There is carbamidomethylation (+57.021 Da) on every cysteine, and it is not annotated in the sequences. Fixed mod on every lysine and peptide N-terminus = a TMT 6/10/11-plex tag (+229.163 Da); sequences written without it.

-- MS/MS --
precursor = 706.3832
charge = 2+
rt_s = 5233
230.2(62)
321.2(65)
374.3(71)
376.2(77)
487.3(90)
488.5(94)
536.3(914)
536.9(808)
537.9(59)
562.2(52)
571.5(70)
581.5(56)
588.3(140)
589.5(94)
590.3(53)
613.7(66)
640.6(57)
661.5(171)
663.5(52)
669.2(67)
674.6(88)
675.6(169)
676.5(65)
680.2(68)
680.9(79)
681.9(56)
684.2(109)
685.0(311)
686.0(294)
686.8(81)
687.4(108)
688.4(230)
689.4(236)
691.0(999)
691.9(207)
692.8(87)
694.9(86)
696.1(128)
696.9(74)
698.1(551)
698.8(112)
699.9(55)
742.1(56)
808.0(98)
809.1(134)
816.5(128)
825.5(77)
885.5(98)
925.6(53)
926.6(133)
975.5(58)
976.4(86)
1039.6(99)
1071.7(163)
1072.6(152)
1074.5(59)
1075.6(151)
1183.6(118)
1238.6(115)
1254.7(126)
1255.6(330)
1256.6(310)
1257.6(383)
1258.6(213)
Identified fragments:
| m/z | ion |
|---|---|
| 321.2 | y2-NH3 |
| 374.3 | b2 |
| 487.3 | b3 |
| 588.3 | b4 |
| 687.4 | b5 |
| 925.6 | y7 |
| 975.5 | b7 |
| 1074.5 | b8 |
Peptide: GSLTVQCVYR - fairly high
PTMs: only the fixed ones; Elemental formula: C58[13C]4H103N16[15N]O18S; Error: +1.9 ppm; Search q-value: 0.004; Neutral mass: 1410.752 Da; Order not fixed by the main ion series: G1-S2, Q6-C7, Y9-R10

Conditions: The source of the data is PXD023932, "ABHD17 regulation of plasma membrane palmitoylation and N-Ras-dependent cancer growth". Source organism: Homo sapiens. Sample details: strain: OCI-AML3; material: cells. The digestion used trypsin. Ions fragmented via CID. Fragment masses are of low resolution, good to about 0.5 m/z.